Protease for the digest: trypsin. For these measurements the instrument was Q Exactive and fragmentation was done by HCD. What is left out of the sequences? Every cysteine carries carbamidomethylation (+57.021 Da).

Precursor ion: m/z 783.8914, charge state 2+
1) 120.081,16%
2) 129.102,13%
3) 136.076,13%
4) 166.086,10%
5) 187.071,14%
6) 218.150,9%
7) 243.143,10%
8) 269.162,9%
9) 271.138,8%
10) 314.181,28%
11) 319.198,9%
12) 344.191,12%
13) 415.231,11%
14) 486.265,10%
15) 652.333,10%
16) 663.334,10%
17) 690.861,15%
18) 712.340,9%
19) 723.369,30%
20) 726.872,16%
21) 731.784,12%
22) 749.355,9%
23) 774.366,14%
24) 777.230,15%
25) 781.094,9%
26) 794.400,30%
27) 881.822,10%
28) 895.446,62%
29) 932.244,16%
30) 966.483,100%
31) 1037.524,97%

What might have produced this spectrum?
DATK(gg)AATAAADFTAK - 99%

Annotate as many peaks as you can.
m/z 218.150: y2
m/z 319.198: y3
m/z 652.333: y6
m/z 723.369: y7
m/z 794.400: y8
m/z 895.446: y9
m/z 966.483: y10
m/z 1037.524: y11
m/z 690.861: y13++
m/z 187.071: b2
m/z 129.102: y1-H2O
m/z 314.181: K(gg)A internal
m/z 344.191: TK(gg) internal
m/z 415.231: ATK(gg) internal
m/z 486.265: ATK(gg)A internal
m/z 120.081: Imm-F